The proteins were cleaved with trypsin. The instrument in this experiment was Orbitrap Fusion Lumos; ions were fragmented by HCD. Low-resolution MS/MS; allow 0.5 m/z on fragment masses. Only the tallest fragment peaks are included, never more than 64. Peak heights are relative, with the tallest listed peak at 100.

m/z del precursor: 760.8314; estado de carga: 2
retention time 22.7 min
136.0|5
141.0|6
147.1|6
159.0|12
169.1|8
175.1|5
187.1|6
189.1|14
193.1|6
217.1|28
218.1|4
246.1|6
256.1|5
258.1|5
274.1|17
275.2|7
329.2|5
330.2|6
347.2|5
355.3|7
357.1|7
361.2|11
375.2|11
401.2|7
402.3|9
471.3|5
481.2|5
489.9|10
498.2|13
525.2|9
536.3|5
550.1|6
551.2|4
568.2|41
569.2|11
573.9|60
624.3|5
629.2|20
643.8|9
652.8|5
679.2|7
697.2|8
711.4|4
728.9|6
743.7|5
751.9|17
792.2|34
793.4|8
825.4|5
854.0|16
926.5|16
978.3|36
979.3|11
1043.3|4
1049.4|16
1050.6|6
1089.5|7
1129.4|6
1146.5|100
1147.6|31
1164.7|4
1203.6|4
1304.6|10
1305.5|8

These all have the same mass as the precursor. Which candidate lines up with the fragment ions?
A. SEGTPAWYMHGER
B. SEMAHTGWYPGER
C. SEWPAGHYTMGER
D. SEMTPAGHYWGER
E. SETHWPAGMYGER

Answer: A

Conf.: almost certain, 99%
Explained peaks: imm. Y = 136.0, imm. W = 159.0, y1 = 175.1, a2 = 189.1, b2 = 217.1, a3 = 246.1, b3-H2O = 256.1, b3 = 274.1, a4 = 347.2, b4-H2O = 357.1, y3 = 361.2, b4 = 375.2, y4-NH3 = 481.2, y7(2+) = 489.9, y4 = 498.2, b6-H2O or y8(2+) = 525.2, y9(2+) = 573.9, y10(2+) = 624.3, y5 = 629.2, y11-H2O(2+) = 643.8, y11(2+) = 652.8, b7-H2O = 711.4, p-H2O(2+) = 751.9, y6 = 792.2, y6 M+1 = 793.4, y7 = 978.3, y7 M+1 = 979.3, y8 = 1049.4, y8 M+1 = 1050.6, y9-NH3 = 1129.4, y9 = 1146.5, y9 M+1 = 1147.6, y11 = 1304.6, y11 M+1 = 1305.5